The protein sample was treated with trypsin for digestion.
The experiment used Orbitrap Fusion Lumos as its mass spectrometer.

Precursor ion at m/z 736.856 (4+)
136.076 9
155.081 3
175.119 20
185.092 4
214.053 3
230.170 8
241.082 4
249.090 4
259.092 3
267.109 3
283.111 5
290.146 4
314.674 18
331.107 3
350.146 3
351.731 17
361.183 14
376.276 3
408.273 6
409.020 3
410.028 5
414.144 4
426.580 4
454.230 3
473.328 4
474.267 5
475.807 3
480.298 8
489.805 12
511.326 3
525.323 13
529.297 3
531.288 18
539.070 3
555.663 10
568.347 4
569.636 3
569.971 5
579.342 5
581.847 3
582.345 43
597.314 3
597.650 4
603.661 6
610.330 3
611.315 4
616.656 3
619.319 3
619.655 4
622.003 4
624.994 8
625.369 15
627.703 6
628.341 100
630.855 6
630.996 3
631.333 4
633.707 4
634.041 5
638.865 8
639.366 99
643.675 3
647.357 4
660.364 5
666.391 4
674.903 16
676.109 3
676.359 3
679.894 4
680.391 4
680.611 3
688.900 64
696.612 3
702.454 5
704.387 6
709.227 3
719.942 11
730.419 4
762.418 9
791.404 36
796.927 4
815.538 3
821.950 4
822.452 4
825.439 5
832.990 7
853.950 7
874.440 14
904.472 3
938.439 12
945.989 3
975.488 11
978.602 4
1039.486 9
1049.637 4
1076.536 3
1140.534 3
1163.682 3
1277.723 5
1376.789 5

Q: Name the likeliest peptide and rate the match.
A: [TMT6plex]-K[TMT6plex]DLYANNVM[Oxidation]S[Phospho]GGTTM[Oxidation]YPGIADR [0.99]

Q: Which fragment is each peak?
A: y6 at 628.34, b7++ at 639.37, b8++ at 688.90, b6++ at 582.35, y7 at 791.40, y1 at 175.12, y6++ at 314.67, y5 at 531.29, b2++ at 351.73, y3 at 361.18, y8-CH4SO at 874.44, b5++ at 525.32, b4++ at 489.81, y8 at 938.44, y9-CH4SO at 975.49, immonium Y at 136.08, b9++ at 762.42, y9 at 1039.49, cleaved tag at 230.17, b12-H3PO4++ at 853.95, b7-NH3++ at 630.86, b3++ at 408.27, b11-H3PO4++ at 825.44, b8 at 1376.79, b2 at 702.45, y4 at 474.27, b7 at 1277.72, internal TM[Oxidation] at 249.09, b8-NH3++ at 680.39, b10-H3PO4++ at 796.93, b4 at 978.60, b5 at 1049.64, y6-NH3 at 611.32, y2 at 290.15, b8-H2O++ at 679.89, internal PG at 155.08, y10-CH4SO at 1076.54, y6-H2O at 610.33, internal PGIAD at 454.23, b13-H3PO4++ at 904.47, y10 at 1140.53, b6 at 1163.68, b3 at 815.54